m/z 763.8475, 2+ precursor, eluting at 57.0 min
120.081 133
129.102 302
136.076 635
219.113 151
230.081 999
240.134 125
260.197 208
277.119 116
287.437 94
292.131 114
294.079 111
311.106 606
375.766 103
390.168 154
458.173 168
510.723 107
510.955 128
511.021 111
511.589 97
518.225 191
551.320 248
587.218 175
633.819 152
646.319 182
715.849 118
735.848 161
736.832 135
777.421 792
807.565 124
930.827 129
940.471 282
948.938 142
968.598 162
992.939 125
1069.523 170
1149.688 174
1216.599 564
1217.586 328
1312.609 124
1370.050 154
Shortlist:
  YM[Oxidation]FEYPEYQKI | 99%
Calculated mass: 1525.6799 Da
Backbone bonds with an ion: 6 of 10
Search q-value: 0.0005
Observed mass: 1525.680 Da
Assignments:
120.081 133 imm(F)
129.102 302 n/a
136.076 635 imm(Y)
219.113 151 n/a
230.081 999 n/a
240.134 125 n/a
260.197 208 y2
277.119 116 internal-FE
287.437 94 n/a
292.131 114 internal-YQ
294.079 111 n/a
311.106 606 b2
375.766 103 n/a
390.168 154 internal-EYP
458.173 168 b3
510.723 107 n/a
510.955 128 n/a
511.021 111 n/a
511.589 97 n/a
518.225 191 internal-PEYQ
551.320 248 y4
587.218 175 b4
633.819 152 n/a
646.319 182 internal-PEYQK
715.849 118 n/a
735.848 161 n/a
736.832 135 n/a
777.421 792 y6
807.565 124 n/a
930.827 129 n/a
940.471 282 y7
948.938 142 n/a
968.598 162 n/a
992.939 125 n/a
1069.523 170 y8
1149.688 174 n/a
1216.599 564 y9
1217.586 328 n/a
1312.609 124 n/a
1370.050 154 n/a

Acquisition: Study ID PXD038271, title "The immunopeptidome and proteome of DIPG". The origin of the sample is Homo sapiens. Conditions of this sample: strain: SU-DIPG35; material: cultured cells; health: diffuse intrinsic pontine glioma; medium: tumor stem medium; extract: HLA-A2 peptide pull-down (BB7.2); method: Q Exactive Plus, nanoLC-MS/MS DDA. The spectra come from peptides that were not subjected to protease digestion.